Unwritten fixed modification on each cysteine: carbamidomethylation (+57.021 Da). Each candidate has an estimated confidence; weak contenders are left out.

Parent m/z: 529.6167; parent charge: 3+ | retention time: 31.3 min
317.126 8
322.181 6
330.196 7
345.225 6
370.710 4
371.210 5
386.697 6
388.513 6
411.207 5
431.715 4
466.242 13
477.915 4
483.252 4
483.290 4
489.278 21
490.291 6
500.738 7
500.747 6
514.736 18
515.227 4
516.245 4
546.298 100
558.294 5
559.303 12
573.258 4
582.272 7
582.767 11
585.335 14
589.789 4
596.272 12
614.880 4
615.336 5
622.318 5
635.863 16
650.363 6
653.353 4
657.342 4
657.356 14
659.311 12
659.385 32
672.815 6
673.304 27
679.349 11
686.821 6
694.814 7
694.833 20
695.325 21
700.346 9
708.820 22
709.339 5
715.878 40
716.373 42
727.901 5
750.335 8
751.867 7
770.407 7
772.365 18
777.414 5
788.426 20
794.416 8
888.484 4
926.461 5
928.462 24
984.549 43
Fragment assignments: 345.23 y3, 489.28 y5, 546.30 y6, 659.39 y7, 330.20 y7++, 788.43 y8, 984.55 y10, 585.34 y12++, 635.86 y13++, 715.88 y14++, 317.13 b3, 700.35 b7, 928.46 b9, 716.37 y14++ isotope
ID: GVCTGKPVEIGGSLGR [99%]
PTMs: only the fixed ones | Elemental formula: C66H115N21O22S | Share of listed intensity explained: 48% | From protein: Glutamate dehydrogenase (NEF87_004432, A0ABY6HZ48) | Organism: Candidatus Lokiarchaeum | Order not fixed by the main ion series: G1-V2, G5-K6, G12-S13, L14-R16

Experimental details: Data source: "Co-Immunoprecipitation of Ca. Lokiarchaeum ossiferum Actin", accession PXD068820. Sample origin: Candidatus Lokiarchaeum ossiferum. The sample: material: formaldehyde-crosslinked cell lysate; treatment: anti-Lokiactin antibody pull-down; extract: immunoprecipitation, on-bead digest. Proteins were subjected to digestion with trypsin. The experiment used timsTOF HT as its mass spectrometer.